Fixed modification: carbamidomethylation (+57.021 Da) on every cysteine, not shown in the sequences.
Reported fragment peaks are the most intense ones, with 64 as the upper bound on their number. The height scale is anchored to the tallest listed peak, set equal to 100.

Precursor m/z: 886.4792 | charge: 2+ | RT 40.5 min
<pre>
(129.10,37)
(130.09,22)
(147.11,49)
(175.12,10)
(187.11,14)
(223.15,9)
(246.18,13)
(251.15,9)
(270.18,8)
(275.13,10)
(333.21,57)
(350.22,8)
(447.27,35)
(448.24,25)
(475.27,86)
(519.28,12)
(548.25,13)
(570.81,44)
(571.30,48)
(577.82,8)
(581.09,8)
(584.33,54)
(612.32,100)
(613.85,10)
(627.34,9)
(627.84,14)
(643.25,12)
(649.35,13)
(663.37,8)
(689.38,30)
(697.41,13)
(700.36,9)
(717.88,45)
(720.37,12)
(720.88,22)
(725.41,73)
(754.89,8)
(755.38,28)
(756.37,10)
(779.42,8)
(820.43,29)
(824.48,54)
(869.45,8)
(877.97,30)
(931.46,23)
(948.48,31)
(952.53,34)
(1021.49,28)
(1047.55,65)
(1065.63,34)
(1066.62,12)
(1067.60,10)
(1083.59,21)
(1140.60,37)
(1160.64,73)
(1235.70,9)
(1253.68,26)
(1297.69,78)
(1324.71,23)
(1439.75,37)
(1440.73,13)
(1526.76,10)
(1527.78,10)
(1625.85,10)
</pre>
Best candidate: (-17.03)-QIIHHLVQMGLADSVK
ID confidence: 0.99
Alternatives: n/a
Elemental formula: C79H130N22O22S
Calculated mass: 1770.9451 Da
Error: -0.7 ppm
Intensity explained: 85%
Bonds covered: 13 of 15
Protein's organism: Homo sapiens
Order not shown by the fragments: Q1-I3
Labelled peaks:
| m/z | ion |
|---|---|
| 129.10 | y(1)-H2O |
| 130.09 | y(1)-NH3 |
| 147.11 | y(1) |
| 187.11 | internal-SV |
| 223.15 | internal-IH-CO |
| 246.18 | y(2) |
| 251.15 | internal-IH |
| 275.13 | internal-HH |
| 333.21 | y(3) |
| 350.22 | internal-HLV |
| 447.27 | a(4) |
| 448.24 | y(4) |
| 475.27 | b(4) |
| 519.28 | y(5) |
| 570.81 | b(10)++ |
| 571.30 | b(10)++ 13C |
| 584.33 | a(5) |
| 612.32 | b(5) |
| 627.34 | b(11)++ |
| 627.84 | b(11)++ 13C |
| 649.35 | y(12)++ |
| 689.38 | y(7) |
| 697.41 | a(6) |
| 717.88 | y(13)++ |
| 720.37 | b(13)++ |
| 725.41 | b(6) |
| 754.89 | b(14)-H2O++ |
| 755.38 | b(14)-NH3++ |
| 820.43 | y(8) |
| 824.48 | b(7) |
| 877.97 | p-NH3++ |
| 931.46 | y(9)-NH3 |
| 948.48 | y(9) |
| 952.53 | b(8) |
| 1047.55 | y(10) |
| 1083.59 | b(9) |
| 1140.60 | b(10) |
| 1160.64 | y(11) |
| 1253.68 | b(11) |
| 1297.69 | y(12) |
| 1324.71 | b(12) |
| 1439.75 | b(13) |
| 1526.76 | b(14) |
| 1625.85 | b(15) |

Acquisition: Organism: Homo sapiens. Sample conditions: run type: fraction series; strain: Hep3B; material: cells; health: hepatocellular carcinoma; method: Q Exactive, data-dependent LC-MS/MS; fraction: fraction 18. MS2 fragmentation method: HCD.